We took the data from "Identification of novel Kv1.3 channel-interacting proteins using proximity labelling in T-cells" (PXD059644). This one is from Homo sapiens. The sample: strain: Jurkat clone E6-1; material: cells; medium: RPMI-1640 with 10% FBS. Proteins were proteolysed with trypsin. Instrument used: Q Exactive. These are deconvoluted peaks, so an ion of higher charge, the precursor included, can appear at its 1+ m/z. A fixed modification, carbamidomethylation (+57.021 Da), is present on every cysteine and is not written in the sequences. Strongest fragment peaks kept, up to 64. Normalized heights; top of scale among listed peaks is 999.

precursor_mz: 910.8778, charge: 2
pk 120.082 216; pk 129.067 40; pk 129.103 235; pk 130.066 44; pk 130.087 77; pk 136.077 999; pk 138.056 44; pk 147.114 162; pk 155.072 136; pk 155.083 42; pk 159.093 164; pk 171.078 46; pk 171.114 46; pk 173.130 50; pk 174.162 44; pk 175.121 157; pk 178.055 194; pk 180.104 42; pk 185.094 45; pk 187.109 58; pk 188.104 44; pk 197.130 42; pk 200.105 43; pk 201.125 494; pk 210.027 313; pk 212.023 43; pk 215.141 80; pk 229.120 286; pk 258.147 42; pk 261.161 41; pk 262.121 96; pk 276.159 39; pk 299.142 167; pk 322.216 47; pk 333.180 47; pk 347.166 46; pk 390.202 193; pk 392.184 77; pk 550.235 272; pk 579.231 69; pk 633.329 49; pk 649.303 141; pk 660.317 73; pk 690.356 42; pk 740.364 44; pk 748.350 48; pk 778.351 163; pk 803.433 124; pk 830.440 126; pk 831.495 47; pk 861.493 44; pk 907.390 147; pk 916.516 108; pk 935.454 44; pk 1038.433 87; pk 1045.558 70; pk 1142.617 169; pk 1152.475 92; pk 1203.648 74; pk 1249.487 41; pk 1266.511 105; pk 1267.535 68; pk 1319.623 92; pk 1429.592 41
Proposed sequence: DIYYNNMEEVCGGEK - very high, 99%
Formula: C76H113N19O29S2
Monoisotopic mass: 1819.7393 Da
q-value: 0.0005
Protein match: Atlastin-3 (ATL3, Q6DD88)
Protein positions: 361-375
Species: Homo sapiens
Annotated peaks: {"147.114": "y1", "276.159": "y2", "333.180": "y3", "390.202": "y4", "550.235": "y5", "649.303": "y6", "778.351": "y7", "907.390": "y8", "1038.433": "y9", "1152.475": "y10", "1266.511": "y11", "1429.592": "y12", "229.120": "b2", "392.184": "b3", "129.103": "y1-H2O", "130.087": "y1-NH3", "258.147": "y2-H2O", "1249.487": "y11-NH3", "201.125": "a2", "136.077": "Imm-Y"}